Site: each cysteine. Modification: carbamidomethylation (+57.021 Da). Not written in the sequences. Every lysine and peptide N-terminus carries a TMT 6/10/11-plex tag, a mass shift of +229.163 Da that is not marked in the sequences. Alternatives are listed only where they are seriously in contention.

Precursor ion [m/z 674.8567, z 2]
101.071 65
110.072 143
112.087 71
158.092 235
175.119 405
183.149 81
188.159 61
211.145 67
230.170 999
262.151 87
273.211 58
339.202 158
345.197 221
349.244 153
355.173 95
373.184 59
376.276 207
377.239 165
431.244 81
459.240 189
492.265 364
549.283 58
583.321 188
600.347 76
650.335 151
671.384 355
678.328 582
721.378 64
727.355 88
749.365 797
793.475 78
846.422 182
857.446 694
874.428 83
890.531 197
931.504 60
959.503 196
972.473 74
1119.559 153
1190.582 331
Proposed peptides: {"FDGEAPLQSR": 0.99}
PTMs: only the fixed ones
Formula: C56[13C]4H94N15[15N]O19
Monoisotopic mass: 1347.6986 Da
Error: +0.2 ppm
Backbone bonds with an ion: 9 of 9
Observed mass: 1347.699 Da
Order not fixed by the main ion series: none
Matched peaks:
101.071 immonium Q
112.087 immonium R-NH3
158.092 y1-NH3
175.119 y1
183.149 PL-CO internal
211.145 PL internal
230.170 intact tag
262.151 y2
339.202 PLQ internal
349.244 a1
373.184 y3-NH3
377.239 b1
492.265 b2
549.283 b3
583.321 y5-NH3
600.347 y5
650.335 a4
671.384 y6
678.328 b4
749.365 b5
846.422 b6
857.446 y8
931.504 a7
959.503 b7
972.473 y9

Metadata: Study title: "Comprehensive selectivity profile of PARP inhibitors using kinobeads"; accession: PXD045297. Biological source: Homo sapiens. Sample conditions: material: lysate mix of HEK293, K-562, HepG2 cells and placenta; method: kinobeads pull-down, TMT labelled. Proteins were cut into peptides with trypsin.